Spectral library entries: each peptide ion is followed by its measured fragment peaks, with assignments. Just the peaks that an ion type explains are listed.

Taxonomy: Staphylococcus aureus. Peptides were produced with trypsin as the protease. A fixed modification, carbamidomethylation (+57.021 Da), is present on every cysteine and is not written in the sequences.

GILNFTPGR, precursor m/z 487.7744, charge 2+
70.066	16	imm. P
74.061	4	imm. T
86.097	100	imm. L/I
120.081	9	imm. F
143.118	61	a2
171.113	28	b2
175.119	9	y1
200.139	4	int. LN-CO
228.134	14	int. LN
262.119	3	int. NF
284.196	5	b3
312.168	9	y3-NH3
329.193	30	y3
430.241	27	y4
545.305	3	b5
577.309	27	y5
674.325	4	y6-NH3
691.352	35	y6
804.440	15	y7
Match confidence: 0.99

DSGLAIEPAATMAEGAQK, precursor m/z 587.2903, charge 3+
129.102	67	y1-H2O
147.112	22	y1
157.134	34	int. LA-CO
169.097	24	int. PA
175.072	27	a2
185.056	23	b2-H2O
185.128	26	int. LA
240.134	26	int. PAA
242.077	68	b3-H2O
258.145	19	y2-NH3
260.087	39	b3
345.177	26	a4
373.171	26	b4
403.229	40	y4
444.210	37	b5
528.763	28	y11-H2O^2+
532.273	39	y5
537.767	37	y11^2+
603.310	100	y6
686.341	23	b7
734.349	68	y7
835.398	50	y8
906.436	44	y9
977.470	17	y10
1056.511	24	y11-H2O
1074.528	37	y11
Match confidence: 0.99

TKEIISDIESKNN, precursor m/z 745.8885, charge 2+
230.151	100	b2
247.105	47	y2
359.191	77	b3
445.195	40	y8-NH3^2+
462.230	50	y4
472.281	43	b4
585.368	62	b5
737.374	58	p-NH3^2+
906.413	54	y8
1019.501	78	y9
Match confidence: 0.99

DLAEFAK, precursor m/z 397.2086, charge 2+
84.045	3	imm. E-H2O
84.081	19	imm. K-NH3
86.097	55	imm. L/I
88.040	6	a1
102.055	2	imm. E
120.081	8	imm. F
129.102	27	y1-H2O
130.087	10	y1-NH3
147.113	15	y1
173.092	2	int. AE-CO
200.139	2	y2-H2O
201.087	8	int. AE
201.124	100	a2
218.151	10	y2
229.118	12	b2
348.156	10	int. AEF
365.218	13	y3
494.262	3	y4
565.299	27	y5
Match confidence: 0.99

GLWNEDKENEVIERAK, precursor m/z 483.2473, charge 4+
143.118	100	a2
147.113	8	y1
159.092	86	imm. W
171.113	18	b2
200.140	8	y2-H2O
244.093	8	int. NE
244.131	8	int. DK
308.692	14	y5^2+
503.293	35	y4
608.337	11	y10^2+
616.377	68	y5
665.850	14	y11^2+
715.446	21	y6
730.374	11	y12^2+
730.875	11	y12^2+ isotope
778.882	9	y13-NH3^2+
787.401	19	y13^2+
1087.583	9	y9
Match confidence: 0.99